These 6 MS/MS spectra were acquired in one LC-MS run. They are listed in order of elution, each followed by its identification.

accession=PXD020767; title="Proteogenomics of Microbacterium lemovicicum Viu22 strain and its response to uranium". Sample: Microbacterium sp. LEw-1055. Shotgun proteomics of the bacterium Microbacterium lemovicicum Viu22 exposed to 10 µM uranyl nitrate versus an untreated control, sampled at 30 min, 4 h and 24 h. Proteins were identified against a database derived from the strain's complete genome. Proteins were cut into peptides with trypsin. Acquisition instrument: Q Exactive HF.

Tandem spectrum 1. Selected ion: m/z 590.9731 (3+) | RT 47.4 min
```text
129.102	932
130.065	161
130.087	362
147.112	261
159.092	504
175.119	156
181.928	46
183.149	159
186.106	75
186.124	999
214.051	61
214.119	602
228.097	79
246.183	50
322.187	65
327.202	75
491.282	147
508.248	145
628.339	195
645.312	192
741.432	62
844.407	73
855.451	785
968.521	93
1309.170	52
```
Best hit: LGVKDDSEWLHSSAVK
Confidence in the match: 90%
Chemical formula: C78H123N21O26
Mass error: +1.5 ppm
Observed mass: 1769.897 Da
Residues the ladder does not order: L1-D6, S7-E8, L10-H11, S12-A14
Fragment matches:
129.102,y1-H2O
159.092,imm. W
130.087,y1-NH3
147.112,y1
628.339,b6
491.282,y5
844.407,b8
741.432,y7
246.183,y2

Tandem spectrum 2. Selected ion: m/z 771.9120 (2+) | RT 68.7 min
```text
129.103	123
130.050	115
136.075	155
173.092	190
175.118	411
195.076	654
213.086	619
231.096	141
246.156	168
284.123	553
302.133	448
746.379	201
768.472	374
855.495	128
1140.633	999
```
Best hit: (ac)-STATPTSSPIVNGIR
Confidence in the match: 99%
Chemical formula: C65H111N19O24
Mass error: +2.9 ppm
Observed mass: 1541.809 Da
Residues the ladder does not order: P5-S7, P9-I14
Fragment matches:
1140.633,y11
213.086,b2-H2O
284.123,b3-H2O
302.133,b3
175.118,y1
768.472,y7
173.092,int. TA
231.096,b2
855.495,y8
130.050,b1

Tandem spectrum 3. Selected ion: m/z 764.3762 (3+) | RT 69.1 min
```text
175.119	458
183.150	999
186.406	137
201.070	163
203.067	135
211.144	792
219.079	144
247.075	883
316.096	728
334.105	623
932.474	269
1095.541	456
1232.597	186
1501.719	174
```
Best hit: MDSVPIFPATHYAAGTETVQR
Confidence in the match: 90%
Chemical formula: C101H155N27O32S
Mass error: +0.7 ppm
Observed mass: 2290.107 Da
Residues the ladder does not order: M1-D2, V4-T10, G15-Q20
Fragment matches:
183.150,int. PI-CO
247.075,b2
211.144,int. PI
316.096,b3-H2O
334.105,b3
175.119,y1
1095.541,y10
932.474,y9
1232.597,y11
1501.719,b14
219.079,a2
203.067,int. DS

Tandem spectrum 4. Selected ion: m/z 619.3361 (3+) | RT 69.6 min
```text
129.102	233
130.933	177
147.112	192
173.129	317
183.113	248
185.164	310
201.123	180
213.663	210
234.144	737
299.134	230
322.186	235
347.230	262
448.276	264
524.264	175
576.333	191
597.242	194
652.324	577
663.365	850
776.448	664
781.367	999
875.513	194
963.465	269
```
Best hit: IAHAMGAEVTVLSQTLSK
Confidence in the match: 99%
Chemical formula: C80H138N22O26S
Mass error: -0.5 ppm
Observed mass: 1854.986 Da
Residues the ladder does not order: I1-H3, A4-M5, G6-A7, V9-T10
Fragment matches:
781.367,b8
663.365,y6
234.144,y2
776.448,y7
652.324,b7
173.129,int. VT-CO
963.465,b10-H2O
448.276,y4
347.230,y3
183.113,int. VT-H2O
322.186,b3
129.102,y1-H2O
875.513,y8
147.112,y1
576.333,y5
201.123,int. VT
524.264,b5

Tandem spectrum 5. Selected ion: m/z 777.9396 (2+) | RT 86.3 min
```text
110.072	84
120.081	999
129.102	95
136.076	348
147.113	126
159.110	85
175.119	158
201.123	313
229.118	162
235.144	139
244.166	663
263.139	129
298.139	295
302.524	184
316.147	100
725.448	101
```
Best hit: VESVSQSLASLPIPK
Confidence in the match: 90%
Chemical formula: C69H119N17O23
Mass error: -1.2 ppm
Observed mass: 1553.865 Da
Residues the ladder does not order: V1-E2, V4-L8, A9-I13
Fragment matches:
244.166,y2
201.123,a2
298.139,b3-H2O
229.118,b2
147.113,y1
725.448,y7
316.147,b3
129.102,y1-H2O

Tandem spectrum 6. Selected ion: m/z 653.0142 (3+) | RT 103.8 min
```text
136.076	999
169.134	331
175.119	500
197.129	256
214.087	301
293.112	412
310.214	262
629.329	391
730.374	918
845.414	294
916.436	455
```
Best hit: YEVPVLAGIVADTPEEVR
Confidence in the match: 90%
Chemical formula: C88H141N21O29
Mass error: +0.2 ppm
Observed mass: 1956.021 Da
Residues the ladder does not order: Y1-E2, V3-V10, P14-V17
Fragment matches:
136.076,imm. Y
730.374,y6
175.119,y1
916.436,y8
293.112,b2
629.329,y5
169.134,int. VP-CO
845.414,y7
310.214,int. PVL
197.129,int. VP